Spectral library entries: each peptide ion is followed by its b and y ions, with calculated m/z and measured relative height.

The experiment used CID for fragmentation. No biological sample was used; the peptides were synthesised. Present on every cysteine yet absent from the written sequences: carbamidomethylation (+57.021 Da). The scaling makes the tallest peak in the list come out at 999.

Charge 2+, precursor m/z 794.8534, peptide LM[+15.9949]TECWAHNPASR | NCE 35
[430.241] 999 y4; [544.284] 899 y5; [664.794] 699 y11^2; [681.343] 899 y6;
[738.311] 100 y12^2; [752.380] 599 y7; [938.459] 300 y8; [1045.423] 400 b8;
[1098.490] 400 y9; [1159.466] 599 b9; [1328.580] 200 y11

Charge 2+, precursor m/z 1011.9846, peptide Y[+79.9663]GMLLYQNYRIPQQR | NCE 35
[303.178] 10 y2; [431.236] 20 y3; [432.099] 30 b3; [480.772] 10 y7^2;
[528.289] 999 y4; [537.794] 40 y8^2; [545.183] 40 b4; [601.823] 200 y9^2;
[641.373] 260 y5; [658.267] 70 b5; [683.355] 589 y10^2; [691.802] 10 b10^2;
[739.897] 270 y11^2; [748.344] 30 b11^2; [796.439] 220 y12^2; [797.474] 100 y6;
[821.330] 60 b6; [860.899] 30 b13^2; [861.959] 90 y13^2; [890.470] 70 y14^2;
[924.929] 60 b14^2; [949.389] 300 b7; [960.537] 150 y7; [1063.432] 50 b8;
[1074.580] 160 y8; [1202.639] 40 y9; [1226.495] 60 b9; [1365.702] 40 y10;
[1382.596] 280 b10; [1478.786] 120 y11; [1495.680] 969 b11; [1592.733] 20 b12;
[1720.792] 70 b13; [1722.911] 10 y13; [1779.932] 30 y14; [1848.850] 110 b14

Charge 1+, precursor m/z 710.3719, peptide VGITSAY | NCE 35
[253.118] 40 y2; [270.181] 30 b3; [340.150] 20 y3; [371.229] 131 b4;
[441.198] 172 y4; [458.261] 141 b5; [529.298] 999 b6; [554.282] 40 y5;
[611.304] 20 y6

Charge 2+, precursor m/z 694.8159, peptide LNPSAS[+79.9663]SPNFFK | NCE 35
[228.134] 20 b2; [294.181] 20 y2; [532.726] 240 y9^2; [581.252] 999 y10^2;
[638.274] 40 y11^2; [650.255] 10 b6; [652.345] 40 y5; [739.377] 20 y6;
[906.376] 20 y7; [977.413] 10 y8; [1064.445] 20 y9; [1095.451] 10 b10;
[1161.498] 90 y10

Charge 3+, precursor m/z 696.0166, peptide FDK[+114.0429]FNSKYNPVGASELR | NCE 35
[263.103] 20 b2; [288.203] 40 y2; [383.680] 10 b5^2; [414.732] 350 y8^2;
[417.246] 30 y3; [471.754] 30 y9^2; [504.278] 160 y4; [505.241] 140 b3;
[553.285] 20 y10^2; [572.775] 80 b8^2; [575.315] 120 y5; [617.333] 90 y11^2;
[629.796] 430 b9^2; [632.336] 999 y6; [652.309] 150 b4; [660.849] 140 y12^2;
[678.323] 250 b10^2; [717.870] 160 y13^2; [727.857] 509 b11^2; [731.405] 150 y7;
[756.367] 170 b12^2; [766.352] 40 b5; [791.405] 340 y14^2; [828.457] 539 y8;
[835.402] 40 b14^2; [853.384] 50 b6; [899.923] 30 b15^2; [912.474] 190 y15^2;
[942.500] 70 y9; [956.465] 20 b16^2; [969.987] 60 y16^2; [981.479] 40 b7;
[1105.564] 20 y10; [1144.542] 40 b8; [1258.585] 90 b9

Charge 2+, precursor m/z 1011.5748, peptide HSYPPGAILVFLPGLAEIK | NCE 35
[388.162] 70 b3; [389.239] 20 y3; [460.277] 30 y4; [468.751] 50 b9^2;
[485.214] 20 b4; [494.297] 20 y9^2; [518.285] 20 b10^2; [543.832] 20 y10^2;
[573.361] 40 y5; [582.267] 20 b5; [591.819] 20 b11^2; [600.374] 20 y11^2;
[630.382] 30 y6; [639.289] 20 b6; [648.361] 40 b12^2; [656.916] 20 y12^2;
[692.434] 30 y13^2; [696.887] 60 b13^2; [710.326] 60 b7; [720.945] 20 y14^2;
[725.398] 30 b14^2; [727.435] 250 y7; [769.471] 60 y15^2; [781.940] 40 b15^2;
[817.998] 999 y16^2; [823.410] 90 b8; [840.519] 120 y8; [881.980] 80 b17^2;
[899.529] 230 y17^2; [936.494] 110 b9; [938.522] 90 b18^2; [943.045] 40 y18^2;
[987.587] 230 y9; [1035.562] 90 b10; [1086.656] 130 y10; [1182.631] 100 b11;
[1199.740] 400 y11; [1295.715] 270 b12; [1312.824] 70 y12; [1383.861] 30 y13;
[1392.767] 10 b13; [1440.882] 20 y14; [1449.789] 20 b14; [1537.935] 80 y15;
[1562.873] 40 b15; [1633.910] 30 b16; [1634.988] 430 y16; [1762.953] 30 b17;
[1798.051] 60 y17; [1876.037] 10 b18